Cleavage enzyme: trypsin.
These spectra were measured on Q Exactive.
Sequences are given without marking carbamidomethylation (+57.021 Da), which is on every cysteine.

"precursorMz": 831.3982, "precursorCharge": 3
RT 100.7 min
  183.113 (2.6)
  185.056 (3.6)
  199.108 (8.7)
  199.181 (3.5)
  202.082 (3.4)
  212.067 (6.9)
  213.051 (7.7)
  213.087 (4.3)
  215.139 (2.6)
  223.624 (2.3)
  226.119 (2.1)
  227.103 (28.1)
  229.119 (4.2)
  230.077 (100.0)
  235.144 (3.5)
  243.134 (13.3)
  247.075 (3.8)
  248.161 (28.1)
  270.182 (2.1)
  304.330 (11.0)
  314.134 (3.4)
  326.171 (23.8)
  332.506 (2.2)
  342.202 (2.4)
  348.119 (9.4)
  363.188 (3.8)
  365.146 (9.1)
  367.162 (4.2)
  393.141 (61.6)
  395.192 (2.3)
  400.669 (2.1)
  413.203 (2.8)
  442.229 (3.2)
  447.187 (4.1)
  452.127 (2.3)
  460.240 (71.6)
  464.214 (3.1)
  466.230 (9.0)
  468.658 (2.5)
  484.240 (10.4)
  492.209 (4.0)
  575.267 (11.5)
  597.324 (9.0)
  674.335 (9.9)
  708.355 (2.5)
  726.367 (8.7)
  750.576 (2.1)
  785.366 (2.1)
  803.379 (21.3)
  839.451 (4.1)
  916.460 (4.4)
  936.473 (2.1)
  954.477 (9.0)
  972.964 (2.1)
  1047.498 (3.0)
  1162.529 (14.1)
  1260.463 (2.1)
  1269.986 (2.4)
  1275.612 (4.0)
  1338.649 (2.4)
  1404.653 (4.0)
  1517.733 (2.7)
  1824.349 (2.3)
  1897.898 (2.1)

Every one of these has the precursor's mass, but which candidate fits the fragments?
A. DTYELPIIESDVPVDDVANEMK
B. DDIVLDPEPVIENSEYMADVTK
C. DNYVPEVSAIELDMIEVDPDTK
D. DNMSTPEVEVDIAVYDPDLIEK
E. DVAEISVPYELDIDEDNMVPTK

DNYVPEVSAIELDMIEVDPDTK, choice C. Looking at matched b and y ions, we get 0 for A, 1 for B, 15 for C, 1 for D and 1 for E.

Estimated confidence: very strong
Annotated peaks:
b2 230.08
y4 460.24
b3 393.14
int PE 227.10
y2 248.16
int VPE 326.17
y7 803.38
y10 1162.53
int IE 243.13
y5 575.27
int PEVSA 484.24
y6 674.34
a3 365.15
int PEVSAI 597.32
int PE-CO 199.11
b2-NH3 213.05
b2-H2O 212.07
y8 916.46
int DP 213.09
int EV 229.12
y12 1404.65
y11 1275.61
b4 492.21
int DM 247.08
y3 363.19
a2 202.08
int PDT 314.13
y4-H2O 442.23
a4 464.21
y9 1047.50
int PEVS 413.20
y13 1517.73
int IE-CO 215.14
int IEV 342.20
y7-H2O 785.37